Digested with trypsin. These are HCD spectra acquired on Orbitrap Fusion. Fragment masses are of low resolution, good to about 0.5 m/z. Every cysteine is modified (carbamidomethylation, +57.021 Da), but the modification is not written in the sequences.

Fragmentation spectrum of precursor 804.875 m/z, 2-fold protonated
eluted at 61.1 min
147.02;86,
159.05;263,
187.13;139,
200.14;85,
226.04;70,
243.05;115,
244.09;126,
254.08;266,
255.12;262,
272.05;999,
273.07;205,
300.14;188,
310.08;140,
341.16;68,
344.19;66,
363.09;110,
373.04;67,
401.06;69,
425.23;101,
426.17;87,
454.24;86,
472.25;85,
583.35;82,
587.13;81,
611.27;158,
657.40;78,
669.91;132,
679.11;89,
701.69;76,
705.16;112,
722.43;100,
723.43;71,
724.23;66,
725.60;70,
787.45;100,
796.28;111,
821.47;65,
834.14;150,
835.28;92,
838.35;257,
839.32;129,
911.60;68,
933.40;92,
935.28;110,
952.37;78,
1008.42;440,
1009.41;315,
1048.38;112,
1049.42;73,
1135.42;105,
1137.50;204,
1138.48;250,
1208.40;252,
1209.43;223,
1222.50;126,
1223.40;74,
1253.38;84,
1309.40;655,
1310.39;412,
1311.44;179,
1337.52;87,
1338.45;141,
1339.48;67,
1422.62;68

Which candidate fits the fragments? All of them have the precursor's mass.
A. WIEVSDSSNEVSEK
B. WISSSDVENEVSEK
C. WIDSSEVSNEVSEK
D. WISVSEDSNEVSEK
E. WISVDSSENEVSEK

WISSSDVENEVSEK, labeled B. How many b and y ions match? 6 for A, 11 for B, 6 for C, 8 for D and 9 for E.

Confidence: 99%
Matched peaks: 147.02 (y1), 363.09 (y3), 705.16 (y6), 834.14 (y7), 933.40 (y8), 1048.38 (y9), 1135.42 (y10), 1222.50 (y11), 1309.40 (y12), 1422.62 (y13), 300.14 (b2), 272.05 (a2), 835.28 (y7 iso1), 1049.42 (y9 iso1), 1223.40 (y11 iso1), 1310.39 (y12 iso1)